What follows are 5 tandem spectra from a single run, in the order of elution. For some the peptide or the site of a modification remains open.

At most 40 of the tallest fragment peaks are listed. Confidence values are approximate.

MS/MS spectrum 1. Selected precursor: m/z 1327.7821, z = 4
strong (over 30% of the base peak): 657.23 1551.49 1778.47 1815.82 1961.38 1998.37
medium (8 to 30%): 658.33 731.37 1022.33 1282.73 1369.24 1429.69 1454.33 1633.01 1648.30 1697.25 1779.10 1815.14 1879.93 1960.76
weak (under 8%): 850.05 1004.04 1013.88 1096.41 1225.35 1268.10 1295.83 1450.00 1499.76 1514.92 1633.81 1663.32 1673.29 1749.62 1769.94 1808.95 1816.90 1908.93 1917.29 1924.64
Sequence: unassigned

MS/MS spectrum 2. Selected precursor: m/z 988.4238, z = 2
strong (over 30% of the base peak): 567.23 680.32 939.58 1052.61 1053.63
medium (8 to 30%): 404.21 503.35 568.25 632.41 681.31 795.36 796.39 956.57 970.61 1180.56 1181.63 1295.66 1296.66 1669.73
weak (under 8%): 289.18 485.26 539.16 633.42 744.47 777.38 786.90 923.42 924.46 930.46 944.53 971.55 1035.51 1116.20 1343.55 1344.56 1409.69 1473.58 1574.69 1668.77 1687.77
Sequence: unassigned

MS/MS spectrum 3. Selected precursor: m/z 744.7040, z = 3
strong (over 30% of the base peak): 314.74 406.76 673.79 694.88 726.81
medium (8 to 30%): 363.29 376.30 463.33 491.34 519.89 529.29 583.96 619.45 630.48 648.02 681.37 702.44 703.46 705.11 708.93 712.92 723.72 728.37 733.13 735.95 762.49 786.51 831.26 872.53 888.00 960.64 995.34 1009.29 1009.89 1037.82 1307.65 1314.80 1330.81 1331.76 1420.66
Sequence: no confident match

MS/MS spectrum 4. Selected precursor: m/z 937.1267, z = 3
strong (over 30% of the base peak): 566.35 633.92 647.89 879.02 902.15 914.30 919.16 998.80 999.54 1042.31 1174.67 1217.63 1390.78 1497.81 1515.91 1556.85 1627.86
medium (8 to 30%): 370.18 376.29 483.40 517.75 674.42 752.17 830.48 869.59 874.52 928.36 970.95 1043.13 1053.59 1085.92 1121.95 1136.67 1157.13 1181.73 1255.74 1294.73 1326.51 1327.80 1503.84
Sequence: none found

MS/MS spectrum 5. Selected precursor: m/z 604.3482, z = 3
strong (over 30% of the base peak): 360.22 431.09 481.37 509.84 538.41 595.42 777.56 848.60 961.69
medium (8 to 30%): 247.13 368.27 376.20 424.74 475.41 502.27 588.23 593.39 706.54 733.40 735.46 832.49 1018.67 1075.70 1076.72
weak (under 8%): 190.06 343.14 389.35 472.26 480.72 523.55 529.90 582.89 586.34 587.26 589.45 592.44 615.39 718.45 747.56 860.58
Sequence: [+229.1629]-IQIYITDPDFK[+229.1629] [85%] / something else [15%]
Assigned peaks: b6 at 961.69; b6^2 at 481.37; b5^2 at 431.09; y4^2 at 368.27; y1 at 376.20; y4 at 735.46; b7-H2O^2 at 529.90; b6-H2O^2 at 472.26; b4 at 747.56; b5 at 860.58; y2 at 523.55; b1 at 343.14

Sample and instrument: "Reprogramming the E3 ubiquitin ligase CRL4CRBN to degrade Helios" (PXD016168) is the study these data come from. Sample: Homo sapiens. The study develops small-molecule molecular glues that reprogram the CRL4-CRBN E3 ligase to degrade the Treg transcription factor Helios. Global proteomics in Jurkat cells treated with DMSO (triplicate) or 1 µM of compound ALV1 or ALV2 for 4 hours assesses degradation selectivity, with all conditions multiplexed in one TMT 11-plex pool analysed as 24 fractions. The sample: run type: fraction series; strain: Jurkat; material: cells; health: T-cell acute lymphoblastic leukemia cell line; time: 4 hours; tmt channels: vehicle (DMSO) x3, ALV1 1 µM, ALV2 1 µM; fraction: 11. Proteolysis was carried out with trypsin. The peptide ions were fragmented by CID; the mass spectrometer was Orbitrap Fusion Lumos. Fragment tolerance: 0.5 m/z.